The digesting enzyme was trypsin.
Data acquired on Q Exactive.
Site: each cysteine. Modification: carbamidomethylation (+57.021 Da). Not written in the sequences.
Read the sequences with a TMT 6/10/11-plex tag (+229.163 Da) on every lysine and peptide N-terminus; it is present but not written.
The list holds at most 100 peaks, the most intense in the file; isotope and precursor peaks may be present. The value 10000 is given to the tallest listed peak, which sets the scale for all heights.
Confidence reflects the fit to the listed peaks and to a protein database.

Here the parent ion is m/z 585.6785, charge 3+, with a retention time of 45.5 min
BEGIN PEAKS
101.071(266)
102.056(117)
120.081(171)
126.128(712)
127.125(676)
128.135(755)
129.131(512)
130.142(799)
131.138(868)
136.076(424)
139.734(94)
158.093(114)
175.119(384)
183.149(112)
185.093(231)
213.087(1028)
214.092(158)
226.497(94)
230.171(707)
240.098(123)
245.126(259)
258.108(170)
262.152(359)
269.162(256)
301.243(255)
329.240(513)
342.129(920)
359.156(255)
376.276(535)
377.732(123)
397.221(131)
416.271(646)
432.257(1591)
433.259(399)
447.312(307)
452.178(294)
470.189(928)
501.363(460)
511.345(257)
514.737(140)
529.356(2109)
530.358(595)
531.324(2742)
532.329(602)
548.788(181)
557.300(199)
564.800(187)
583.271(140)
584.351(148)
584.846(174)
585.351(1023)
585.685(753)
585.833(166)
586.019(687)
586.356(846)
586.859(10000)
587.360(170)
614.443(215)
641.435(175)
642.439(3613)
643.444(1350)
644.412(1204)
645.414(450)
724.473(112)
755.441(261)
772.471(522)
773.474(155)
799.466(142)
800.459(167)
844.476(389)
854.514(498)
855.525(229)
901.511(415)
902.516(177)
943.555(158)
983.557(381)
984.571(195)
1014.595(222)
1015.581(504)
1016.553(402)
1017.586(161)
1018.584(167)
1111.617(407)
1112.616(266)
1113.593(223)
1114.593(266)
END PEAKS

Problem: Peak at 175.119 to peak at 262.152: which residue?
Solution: Difference 87.033, in line with serine (S) (residue mass 87.032).

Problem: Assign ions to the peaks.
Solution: [(175.119, "y1 +R"), (262.152, "y2 +S"), (432.257, "y4 +GI"), (531.324, "y5 +V"), (644.412, "y6 +I"), (772.471, "y7 +Q"), (901.511, "y8 +E"), (1113.593, "y10 +PD"), (557.300, "y10^2"), (329.240, "b1 +V"), (416.271, "b2 +S"), (529.356, "b3 +L"), (642.439, "b4 +L"), (854.514, "b6 +PD"), (983.557, "b7 +E"), (1111.617, "b8 +Q"), (158.093, "y1-NH3"), (245.126, "y2-NH3"), (755.441, "y7-NH3"), (377.732, "y7-H2O^2"), (548.788, "y10-NH3^2"), (511.345, "b3-H2O"), (301.243, "a1"), (501.363, "a3"), (614.443, "a4"), (185.093, "int(PD-CO)"), (213.087, "int(PD)"), (240.098, "int(EQ-H2O)"), (258.108, "int(EQ)"), (342.129, "int(PDE)"), (470.189, "int(PDEQ)"), (583.271, "int(PDEQI)"), (101.071, "immonium Q"), (102.056, "immonium E"), (230.171, "tag ion"), (126.128, "reporter ion"), (127.125, "reporter ion"), (128.135, "reporter ion"), (129.131, "reporter ion"), (130.142, "reporter ion"), (131.138, "reporter ion"), (214.092, "int(PD) 13C"), (433.259, "y4 13C"), (530.358, "b3 13C"), (532.329, "y5 13C"), (643.444, "b4 13C"), (645.414, "y6 13C"), (773.474, "y7 13C"), (855.525, "b6 13C"), (902.516, "y8 13C"), (1112.616, "b8 13C"), (1114.593, "y10 13C")]

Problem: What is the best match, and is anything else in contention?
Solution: VSLLPDEQIVGISR (secure)